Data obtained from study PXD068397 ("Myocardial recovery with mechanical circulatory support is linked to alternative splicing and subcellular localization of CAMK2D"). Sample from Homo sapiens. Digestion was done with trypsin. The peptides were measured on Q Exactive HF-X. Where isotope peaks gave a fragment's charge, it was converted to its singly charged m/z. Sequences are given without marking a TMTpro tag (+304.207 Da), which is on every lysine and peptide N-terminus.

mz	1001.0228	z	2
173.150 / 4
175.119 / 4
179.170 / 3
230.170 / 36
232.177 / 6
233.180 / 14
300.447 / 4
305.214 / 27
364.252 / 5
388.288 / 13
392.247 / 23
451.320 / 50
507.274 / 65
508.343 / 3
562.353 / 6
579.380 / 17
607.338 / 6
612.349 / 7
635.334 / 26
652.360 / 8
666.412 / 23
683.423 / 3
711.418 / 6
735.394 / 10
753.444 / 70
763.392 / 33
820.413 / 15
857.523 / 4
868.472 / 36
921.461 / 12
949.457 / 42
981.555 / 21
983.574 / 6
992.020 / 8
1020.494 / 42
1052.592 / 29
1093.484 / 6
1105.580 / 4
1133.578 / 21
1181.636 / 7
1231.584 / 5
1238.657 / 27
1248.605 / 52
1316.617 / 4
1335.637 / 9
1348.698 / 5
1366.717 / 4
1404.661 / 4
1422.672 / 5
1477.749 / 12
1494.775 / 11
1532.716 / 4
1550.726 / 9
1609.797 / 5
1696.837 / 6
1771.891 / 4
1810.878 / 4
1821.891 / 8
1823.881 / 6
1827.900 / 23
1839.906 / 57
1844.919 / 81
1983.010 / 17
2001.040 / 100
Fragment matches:
ion	m/z
y1 +K	451.320
y2 +Q	579.380
y3 +S	666.412
y4 +S	753.444
y5 +D	868.472
y6 +L	981.555
y7 +A	1052.592
y8 +E	1181.636
y9 +G	1238.657
y10 +Q	1366.717
y11 +Q	1494.775
y12 +D	1609.797
b1 +S	392.247
b2 +D	507.274
b3 +Q	635.334
b4 +Q	763.392
b5 +G	820.413
b6 +E	949.457
b7 +A	1020.494
b8 +L	1133.578
b9 +D	1248.605
b10 +S	1335.637
b11 +S	1422.672
b12 +Q	1550.726
y2-17	562.353
y10-18	1348.698
y11-17	1477.749
b9-17	1231.584
b11-18	1404.661
b12-18	1532.716
a1	364.252
a3	607.338
a4	735.394
a6	921.461
a8	1105.580
precursor-18^2	992.020
precursor	2001.040
intact tag	305.214
Plausible peptides:
* SDQQGEALDSSQK | almost certain
Molecular formula: C70[13C]14H139N19[15N]4O32; Theoretical neutral mass: 2000.0308 Da; Explained intensity: 72%; Bond coverage: 12 of 12; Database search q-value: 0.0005; Protein: Leucine-rich repeat flightless-interacting protein 1 (LRRFIP1, Q32MZ4); Position in protein: 555-567; Protein's organism: Homo sapiens; Order not fixed by the main ion series: none